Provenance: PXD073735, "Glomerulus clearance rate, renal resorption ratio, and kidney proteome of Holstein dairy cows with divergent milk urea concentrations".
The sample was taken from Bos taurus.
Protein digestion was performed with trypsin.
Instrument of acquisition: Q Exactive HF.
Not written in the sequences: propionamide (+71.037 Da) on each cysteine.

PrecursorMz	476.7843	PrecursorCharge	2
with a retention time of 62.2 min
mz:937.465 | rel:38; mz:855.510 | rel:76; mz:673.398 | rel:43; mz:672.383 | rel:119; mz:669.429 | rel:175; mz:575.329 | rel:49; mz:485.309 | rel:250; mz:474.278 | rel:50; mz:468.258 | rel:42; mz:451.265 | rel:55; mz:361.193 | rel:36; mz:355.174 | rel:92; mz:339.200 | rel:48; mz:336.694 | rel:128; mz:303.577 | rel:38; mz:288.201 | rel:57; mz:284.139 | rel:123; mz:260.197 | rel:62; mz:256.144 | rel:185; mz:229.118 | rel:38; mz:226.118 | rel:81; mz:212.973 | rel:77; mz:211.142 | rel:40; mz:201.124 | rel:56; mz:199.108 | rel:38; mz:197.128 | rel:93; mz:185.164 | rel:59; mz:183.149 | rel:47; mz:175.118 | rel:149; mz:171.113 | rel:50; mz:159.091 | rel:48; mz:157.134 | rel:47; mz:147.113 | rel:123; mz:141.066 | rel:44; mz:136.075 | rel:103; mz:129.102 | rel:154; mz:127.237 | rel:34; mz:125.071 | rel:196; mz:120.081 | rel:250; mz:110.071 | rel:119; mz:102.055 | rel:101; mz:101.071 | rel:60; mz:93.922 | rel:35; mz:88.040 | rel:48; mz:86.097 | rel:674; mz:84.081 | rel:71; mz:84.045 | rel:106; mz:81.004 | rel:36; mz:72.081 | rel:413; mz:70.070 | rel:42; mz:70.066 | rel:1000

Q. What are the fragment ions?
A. y1 +K = 147.113; y2 +L = 260.197; y4 +PQ = 485.309; y6 +AL = 669.429; y7 +W = 855.510; b2 +PW = 284.139; b3 +A = 355.174; b4 +L = 468.258; y1-H2O = 129.102; a2 = 256.144; LP-CO internal = 183.149; LP internal = 211.142; PQ internal = 226.118; LPQ internal = 339.200; immonium P = 70.066; immonium Q-NH3 = 84.045; immonium K-NH3 = 84.081; immonium L/I = 86.097; immonium Q = 101.071; immonium W = 159.091

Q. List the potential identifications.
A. PWALPQLK (confidence 0.99)

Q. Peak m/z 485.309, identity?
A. It is y4 at m/z 485.309: the last 4 residues (PQLK), charge 1+.

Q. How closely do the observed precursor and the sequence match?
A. By calculation the m/z is 476.7844, which means an error of -0.1 ppm.

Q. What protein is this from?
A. Solute carrier family 34 member 3 (SLC34A3, G3MXY5), residues 44 to 51.